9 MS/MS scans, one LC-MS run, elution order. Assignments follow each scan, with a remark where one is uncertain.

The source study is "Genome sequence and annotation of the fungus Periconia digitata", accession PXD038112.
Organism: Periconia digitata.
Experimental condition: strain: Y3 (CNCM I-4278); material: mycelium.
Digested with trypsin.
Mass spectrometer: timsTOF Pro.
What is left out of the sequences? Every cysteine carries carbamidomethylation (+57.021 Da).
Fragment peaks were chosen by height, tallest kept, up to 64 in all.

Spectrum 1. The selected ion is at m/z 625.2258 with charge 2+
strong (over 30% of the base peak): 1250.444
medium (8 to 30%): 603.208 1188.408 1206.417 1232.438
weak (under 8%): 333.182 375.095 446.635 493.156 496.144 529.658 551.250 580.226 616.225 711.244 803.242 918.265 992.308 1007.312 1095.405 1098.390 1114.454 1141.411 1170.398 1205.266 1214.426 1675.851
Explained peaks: 333.182 is y3 +GTR | 1007.312 is y8 | 918.265 is y7-18 | 616.225 is precursor-18^2
Proposed sequence: LEAQCFDGTR, carrying an iron(III) ion in place of three protons (+52.911 Da) at an undetermined site
Match confidence: uncertain, 40%
Also possible: none in contention
Measured neutral mass: 1248.437 Da

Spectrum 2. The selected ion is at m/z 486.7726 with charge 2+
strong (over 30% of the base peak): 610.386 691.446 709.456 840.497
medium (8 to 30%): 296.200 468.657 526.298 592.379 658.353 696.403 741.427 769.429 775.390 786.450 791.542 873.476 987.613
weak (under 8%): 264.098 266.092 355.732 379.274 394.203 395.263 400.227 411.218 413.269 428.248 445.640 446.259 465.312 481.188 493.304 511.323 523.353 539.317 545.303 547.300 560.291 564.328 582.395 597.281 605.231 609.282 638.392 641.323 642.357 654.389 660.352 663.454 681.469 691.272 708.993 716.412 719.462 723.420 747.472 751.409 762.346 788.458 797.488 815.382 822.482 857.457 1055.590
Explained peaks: 264.098 is y2 +MN | 658.353 is y6 | 786.450 is y7 +K | 873.476 is y8 +S | 511.323 is b5 | 610.386 is b6 +V | 709.456 is b7 +V | 840.497 is b8 +M | 641.323 is y6-17 | 769.429 is y7-17 | 493.304 is b5-18 | 592.379 is b6-18 | 691.446 is b7-18 | 822.482 is b8-18 | 582.395 is a6 | 395.263 is internal PVVV | 526.298 is internal PVVVM
Proposed sequence: VSKPVVVMN
Match confidence: secure, 99%
Also possible: none in contention
Formula: C43H77N11O12S
Mass error: -17.2 ppm
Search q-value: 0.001
Measured neutral mass: 971.531 Da

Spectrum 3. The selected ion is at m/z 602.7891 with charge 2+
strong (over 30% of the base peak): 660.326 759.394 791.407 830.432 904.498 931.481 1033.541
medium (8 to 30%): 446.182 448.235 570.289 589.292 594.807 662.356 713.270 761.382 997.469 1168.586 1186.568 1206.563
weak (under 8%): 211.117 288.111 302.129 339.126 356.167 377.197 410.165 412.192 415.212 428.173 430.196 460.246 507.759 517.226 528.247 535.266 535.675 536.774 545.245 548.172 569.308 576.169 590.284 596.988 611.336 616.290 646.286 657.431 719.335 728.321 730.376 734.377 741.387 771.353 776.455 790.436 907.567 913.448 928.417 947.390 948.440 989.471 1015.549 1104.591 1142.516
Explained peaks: 460.246 is y4 | 589.292 is y5 +E | 660.326 is y6 +A | 759.394 is y7 +V | 830.432 is y8 +A | 931.481 is y9 +T | 446.182 is b5 | 545.245 is b6 +V | 616.290 is b7 +A | 741.387 is y7-18 | 507.759 is y10-18^2 | 428.173 is b5-18
Proposed sequence: DGTTAVAEDIGR
Match confidence: secure, 99%
Also possible: none in contention
Formula: C48H81N15O21
Mass error: -7.9 ppm
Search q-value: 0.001
Measured neutral mass: 1203.564 Da

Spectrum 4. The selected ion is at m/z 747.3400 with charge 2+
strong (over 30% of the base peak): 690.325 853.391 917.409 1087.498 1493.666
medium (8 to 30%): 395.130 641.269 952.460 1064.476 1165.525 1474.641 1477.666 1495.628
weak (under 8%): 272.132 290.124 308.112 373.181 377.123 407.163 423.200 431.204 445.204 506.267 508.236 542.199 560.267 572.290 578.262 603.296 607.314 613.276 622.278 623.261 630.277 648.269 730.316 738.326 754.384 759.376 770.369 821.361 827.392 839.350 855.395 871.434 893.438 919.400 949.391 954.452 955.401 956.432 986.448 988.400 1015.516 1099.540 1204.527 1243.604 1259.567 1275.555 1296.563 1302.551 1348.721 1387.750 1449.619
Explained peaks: 506.267 is y4 | 607.314 is y5 +T | 770.369 is y6 +Y | 986.448 is y8 +DT | 1087.498 is y9 +T | 508.236 is b5 | 623.261 is b6 +D
Proposed sequence: YSGVTDTYTSFPR
Match confidence: probable, 90%
Also possible: none in contention
Formula: C67H96N16O23
Mass error: -12.0 ppm
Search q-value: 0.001
Measured neutral mass: 1492.665 Da

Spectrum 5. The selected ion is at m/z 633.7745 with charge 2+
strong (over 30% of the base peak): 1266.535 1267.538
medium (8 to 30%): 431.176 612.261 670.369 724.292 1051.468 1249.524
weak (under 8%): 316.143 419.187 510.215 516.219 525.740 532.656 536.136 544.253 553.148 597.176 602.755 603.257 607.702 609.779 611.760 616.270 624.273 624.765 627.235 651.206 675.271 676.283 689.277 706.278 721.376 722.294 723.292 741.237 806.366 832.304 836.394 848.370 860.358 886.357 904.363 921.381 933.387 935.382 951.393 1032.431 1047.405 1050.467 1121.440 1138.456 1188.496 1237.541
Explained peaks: 670.369 is y6 | 951.393 is y8 +D(+52.91)L | 1050.467 is y9 +V | 525.740 is y9^2 | 597.176 is b5 | 904.363 is b8 +PPL | 933.387 is y8-18 | 886.357 is b8-18 | 624.765 is precursor-18^2 | 1266.535 is precursor | 1267.538 is precursor M+1
Proposed sequence: TDVDLPPLSEK with an iron(III) ion in place of three protons (+52.911 Da); the site is not settled
Match confidence: uncertain, 40%
Also possible: none in contention
Measured neutral mass: 1265.534 Da

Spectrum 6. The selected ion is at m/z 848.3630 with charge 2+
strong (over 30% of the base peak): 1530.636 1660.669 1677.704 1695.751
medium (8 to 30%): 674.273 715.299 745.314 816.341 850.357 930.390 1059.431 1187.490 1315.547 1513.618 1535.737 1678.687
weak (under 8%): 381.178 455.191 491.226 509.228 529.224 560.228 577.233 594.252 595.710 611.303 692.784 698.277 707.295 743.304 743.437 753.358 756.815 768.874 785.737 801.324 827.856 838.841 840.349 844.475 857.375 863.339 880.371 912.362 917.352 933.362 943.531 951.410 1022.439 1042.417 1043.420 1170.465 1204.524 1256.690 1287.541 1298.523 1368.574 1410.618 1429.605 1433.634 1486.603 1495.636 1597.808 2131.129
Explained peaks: 381.178 is y3 +NTF | 509.228 is y4 +Q | 880.371 is y7 +NEQ | 951.410 is y8 +A | 1022.439 is y9 +A | 560.228 is b5 | 674.273 is b6 +N | 745.314 is b7 +A | 816.341 is b8 +A | 930.390 is b9 +N | 1059.431 is b10 +E | 1187.490 is b11 +Q | 1315.547 is b12 +Q | 1429.605 is b13 +N | 1530.636 is b14 +T | 491.226 is y4-18 | 863.339 is y7-17 | 912.362 is b9-18 | 1042.417 is b10-17 | 1170.465 is b11-17 | 1298.523 is b12-17 | 1513.618 is b14-17 | 1043.420 is b10-17 M+1
Proposed sequence: FPDAENAANEQQNTF
Match confidence: probable, 95%
Also possible: none in contention
Formula: C72H102N20O28
Mass error: -3.4 ppm
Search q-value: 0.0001
Measured neutral mass: 1694.711 Da

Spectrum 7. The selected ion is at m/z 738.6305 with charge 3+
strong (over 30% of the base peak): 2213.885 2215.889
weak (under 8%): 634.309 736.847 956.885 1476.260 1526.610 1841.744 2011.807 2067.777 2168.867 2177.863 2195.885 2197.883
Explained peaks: 634.309 is y5 | 736.847 is y14^2 | 2067.777 is b20 | 2213.885 is precursor
Proposed sequence: GGSTAWEPVGPGDNTTPDQFK + an iron(III) ion in place of three protons (+52.911 Da) (site open)
Match confidence: uncertain, 40%
Also possible: none in contention
Measured neutral mass: 2212.870 Da

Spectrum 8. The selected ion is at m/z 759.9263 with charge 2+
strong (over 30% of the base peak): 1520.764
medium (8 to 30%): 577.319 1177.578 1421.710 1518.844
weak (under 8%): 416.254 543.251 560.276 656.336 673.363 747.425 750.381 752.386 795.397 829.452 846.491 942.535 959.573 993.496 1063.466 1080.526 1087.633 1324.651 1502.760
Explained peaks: 577.319 is y5 | 747.425 is y7 +GI | 846.491 is y8 +V | 959.573 is y9 +L | 1087.633 is y10 +Q | 560.276 is b5 | 673.363 is b6 +L | 829.452 is b8 +VG | 942.535 is b9 +I | 543.251 is b5-17 | 656.336 is b6-17 | 1518.844 is precursor
Proposed sequence: LGNFQLVGIPPAHR
Match confidence: probable, 90%
Also possible: none in contention
Formula: C70H111N21O17
Mass error: -5.7 ppm
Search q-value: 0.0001
Measured neutral mass: 1517.838 Da

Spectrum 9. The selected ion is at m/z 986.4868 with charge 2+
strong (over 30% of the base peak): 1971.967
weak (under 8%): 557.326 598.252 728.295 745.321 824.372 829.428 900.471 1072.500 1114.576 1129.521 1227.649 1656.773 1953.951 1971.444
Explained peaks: 557.326 is y5 | 900.471 is y10 | 1114.576 is y12 +DV | 1227.649 is y13 +L | 598.252 is b7 | 745.321 is b8 +F | 1072.500 is b11 +LDV | 1129.521 is b12 +G | 728.295 is b8-17 | 1971.967 is precursor
Proposed sequence: NGGSPANFLDVGGGATPEAIK
Match confidence: probable, 90%
Also possible: none in contention
Formula: C85H134N24O30
Mass error: -5.4 ppm
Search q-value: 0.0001
Measured neutral mass: 1970.959 Da